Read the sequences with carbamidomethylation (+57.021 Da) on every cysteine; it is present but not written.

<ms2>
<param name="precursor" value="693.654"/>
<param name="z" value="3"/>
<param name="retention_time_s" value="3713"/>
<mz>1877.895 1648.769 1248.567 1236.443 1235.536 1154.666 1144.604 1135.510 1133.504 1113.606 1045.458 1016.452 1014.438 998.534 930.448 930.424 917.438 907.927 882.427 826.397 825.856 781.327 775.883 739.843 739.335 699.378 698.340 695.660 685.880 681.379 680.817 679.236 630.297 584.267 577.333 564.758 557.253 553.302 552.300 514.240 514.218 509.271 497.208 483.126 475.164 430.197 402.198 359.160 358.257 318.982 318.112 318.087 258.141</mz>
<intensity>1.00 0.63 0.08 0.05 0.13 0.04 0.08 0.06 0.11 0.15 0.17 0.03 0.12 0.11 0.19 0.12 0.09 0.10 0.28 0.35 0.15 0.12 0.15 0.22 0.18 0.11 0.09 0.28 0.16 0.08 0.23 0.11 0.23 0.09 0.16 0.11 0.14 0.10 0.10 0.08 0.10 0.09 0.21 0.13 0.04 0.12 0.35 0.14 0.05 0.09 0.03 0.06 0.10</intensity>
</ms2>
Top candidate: SNDLTATKDDN[+0.9840]GFFYIEK, probability 65%
Assigned peaks: 258.14 y2-H2O, 359.16 KDD internal, 402.20 a4, 430.20 b4, 514.22 b5-NH3, 552.30 y4, 584.27 b6-H2O, 699.38 y5, 739.34 y12^2, 739.84 y12^2 13C, 930.45 y16-H2O^2, 1133.50 y9, 1877.90 y16

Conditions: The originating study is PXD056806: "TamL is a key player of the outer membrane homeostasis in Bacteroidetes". Species of origin: Flavobacterium johnsoniae. Sample details: medium: CYE medium. Proteins were subjected to digestion with trypsin. MS instrument: timsTOF Pro.